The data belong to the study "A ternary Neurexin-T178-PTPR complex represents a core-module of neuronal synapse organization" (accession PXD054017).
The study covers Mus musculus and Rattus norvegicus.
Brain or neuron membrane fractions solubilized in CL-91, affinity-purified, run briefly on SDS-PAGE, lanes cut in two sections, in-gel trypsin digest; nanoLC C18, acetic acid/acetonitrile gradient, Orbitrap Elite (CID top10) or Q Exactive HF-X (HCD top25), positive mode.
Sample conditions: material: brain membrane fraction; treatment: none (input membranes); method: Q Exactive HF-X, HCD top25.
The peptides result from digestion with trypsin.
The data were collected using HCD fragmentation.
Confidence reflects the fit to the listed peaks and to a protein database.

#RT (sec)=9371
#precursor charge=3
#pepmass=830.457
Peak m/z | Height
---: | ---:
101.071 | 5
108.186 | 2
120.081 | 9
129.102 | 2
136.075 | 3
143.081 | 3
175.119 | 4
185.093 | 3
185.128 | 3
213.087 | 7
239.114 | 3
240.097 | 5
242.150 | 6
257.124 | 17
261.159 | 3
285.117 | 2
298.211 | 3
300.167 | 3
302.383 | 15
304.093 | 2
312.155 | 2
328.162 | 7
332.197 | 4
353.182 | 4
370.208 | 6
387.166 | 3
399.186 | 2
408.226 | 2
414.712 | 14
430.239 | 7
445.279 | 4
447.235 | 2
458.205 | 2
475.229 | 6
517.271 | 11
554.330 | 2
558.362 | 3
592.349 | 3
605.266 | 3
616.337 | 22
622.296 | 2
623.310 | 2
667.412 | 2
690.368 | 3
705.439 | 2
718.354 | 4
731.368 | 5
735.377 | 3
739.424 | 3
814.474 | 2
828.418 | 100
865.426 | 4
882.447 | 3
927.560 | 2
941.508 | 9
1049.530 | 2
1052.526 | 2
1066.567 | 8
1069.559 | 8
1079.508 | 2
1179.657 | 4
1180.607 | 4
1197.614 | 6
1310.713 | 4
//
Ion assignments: y1 +R = 175.119; y4 +PTG = 430.239; y5 +S = 517.271; y6 +V = 616.337; y7 +D = 731.368; y8 +P = 828.418; y8^2 = 414.712; y9 +I = 941.508; y10 +Q = 1069.559; y11 +Q = 1197.614; y12 +L = 1310.713; b2 +AA = 143.081; b3 +N = 257.124; b4 +A = 328.162; b5 +F = 475.229; b6 +F = 622.296; b7 +L = 735.377; b8 +F = 882.447; b10 +IA = 1066.567; b11 +L = 1179.657; y10-NH3 = 1052.526; y11-NH3 = 1180.607; b3-H2O = 239.114; b3-NH3 = 240.097; b5-NH3 = 458.205; b6-NH3 = 605.266; b7-NH3 = 718.354; b8-NH3 = 865.426; b10-NH3 = 1049.530; a4 = 300.167; a5 = 447.235; internal-SP = 185.093; internal-IA = 185.128; internal-PD = 213.087; internal-LQ = 242.150; internal-FL = 261.159; internal-IAL = 298.211; internal-PDV = 312.155; internal-FIA = 332.197; internal-LQQ = 370.208; internal-PDVS = 399.186; internal-FFL = 408.226; internal-LFIA = 445.279; imm. Q = 101.071; imm. F = 120.081
Suggested sequence: AANAFFLFIALLQQIPDVSPTGR, 99%
Modifications: none; Chemical formula: C117H181N29O31; Theoretical neutral mass: 2488.3478 Da; Explained intensity: 85%; Cleavages seen: 18 of 22; Precursor neutral mass: 2488.349 Da; Residues the ladder does not order: I9-A10, P20-G22